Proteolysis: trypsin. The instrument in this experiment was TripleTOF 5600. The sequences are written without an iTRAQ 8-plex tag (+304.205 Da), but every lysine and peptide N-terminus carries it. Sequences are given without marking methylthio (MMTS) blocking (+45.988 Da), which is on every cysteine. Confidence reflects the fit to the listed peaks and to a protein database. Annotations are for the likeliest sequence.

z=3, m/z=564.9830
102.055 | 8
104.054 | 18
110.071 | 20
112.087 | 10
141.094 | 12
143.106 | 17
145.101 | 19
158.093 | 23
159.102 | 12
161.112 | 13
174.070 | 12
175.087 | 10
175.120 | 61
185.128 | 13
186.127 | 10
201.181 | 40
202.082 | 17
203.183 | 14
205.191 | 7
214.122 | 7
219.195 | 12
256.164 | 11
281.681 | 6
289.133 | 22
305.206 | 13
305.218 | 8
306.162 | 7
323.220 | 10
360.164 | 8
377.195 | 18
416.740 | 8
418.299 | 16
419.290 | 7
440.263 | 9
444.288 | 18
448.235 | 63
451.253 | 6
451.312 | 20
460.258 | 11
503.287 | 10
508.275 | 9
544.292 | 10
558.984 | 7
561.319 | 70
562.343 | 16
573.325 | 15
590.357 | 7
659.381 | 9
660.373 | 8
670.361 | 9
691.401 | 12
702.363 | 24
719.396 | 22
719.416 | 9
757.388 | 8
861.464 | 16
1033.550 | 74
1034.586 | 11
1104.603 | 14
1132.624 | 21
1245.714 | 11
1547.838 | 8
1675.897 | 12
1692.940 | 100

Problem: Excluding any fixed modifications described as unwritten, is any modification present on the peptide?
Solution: None.

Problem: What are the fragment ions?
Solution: 175.120 is y1+ +R; 306.162 is y2+ +M; 377.195 is y3+ +A; 448.235 is y4+ +A; 561.319 is y5+ +L; 861.464 is y8+ +SNV; 590.357 is b2+ +RE; 719.396 is b3+ +E; 416.740 is b4++ +L; 460.258 is b5++ +S; 1033.550 is b6+ +N; 1132.624 is b7+ +V; 1245.714 is b8+ +L; 158.093 is y1-NH3+; 289.133 is y2-NH3+; 360.164 is y3-NH3+; 544.292 is y5-NH3+; 757.388 is y7-NH3+; 573.325 is b2-NH3+; 702.363 is b3-NH3+; 451.253 is b5-H2O++; 508.275 is b6-H2O++; 691.401 is a3+; 558.984 is parent-H2O+++; 1692.940 is parent+; 185.128 is internal-LA; 202.082 is internal-SN; 256.164 is internal-LAA; 102.055 is immonium E; 104.054 is immonium M; 112.087 is immonium R-NH3

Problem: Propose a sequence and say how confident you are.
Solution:
  REELSNVLAAMR: secure, 99%

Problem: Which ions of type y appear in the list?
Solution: y1, y2, y3, y4, y5 and y8.